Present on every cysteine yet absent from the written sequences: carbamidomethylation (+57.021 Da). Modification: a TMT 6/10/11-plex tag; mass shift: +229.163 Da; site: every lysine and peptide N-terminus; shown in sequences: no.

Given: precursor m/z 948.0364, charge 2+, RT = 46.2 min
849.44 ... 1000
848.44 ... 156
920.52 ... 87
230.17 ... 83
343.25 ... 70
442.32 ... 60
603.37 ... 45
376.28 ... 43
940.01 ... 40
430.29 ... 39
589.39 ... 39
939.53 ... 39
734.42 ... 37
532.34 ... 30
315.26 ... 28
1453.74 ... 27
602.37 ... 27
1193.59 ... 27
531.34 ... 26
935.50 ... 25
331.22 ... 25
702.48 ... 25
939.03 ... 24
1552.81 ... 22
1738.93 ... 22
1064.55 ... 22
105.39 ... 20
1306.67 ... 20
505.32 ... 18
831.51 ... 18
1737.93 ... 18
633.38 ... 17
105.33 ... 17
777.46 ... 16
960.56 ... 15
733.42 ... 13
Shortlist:
* IVFLEESSQQEK (99%)
Error: +6.8 ppm
Matched intensity: 28%
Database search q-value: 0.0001
Source protein: Guanine deaminase (Gda, Q9WTT6)
Residues: 42-53
Organism: Rattus norvegicus
Observed mass: 1894.058 Da
Assigned peaks:
230.17  cleaved tag
315.26  a1
343.25  b1
376.28  y1
442.32  b2
505.32  y2
589.39  b3
633.38  y3
702.48  b4
831.51  b5
935.50  y6
939.03  p-H2O(2+)
939.53  p-NH3(2+)
960.56  b6
1064.55  y7
1193.59  y8
1306.67  y9
1453.74  y10
1552.81  y11

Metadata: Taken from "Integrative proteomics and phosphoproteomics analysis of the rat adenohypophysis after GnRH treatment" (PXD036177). The sample comes from Rattus norvegicus. Sample conditions: material: adenohypophysis; multiplexed conditions: negative control and GnRH (gonadorelin) treated. The enzyme used for digestion was trypsin. Fragmentation was carried out by HCD, with Q Exactive HF as the instrument.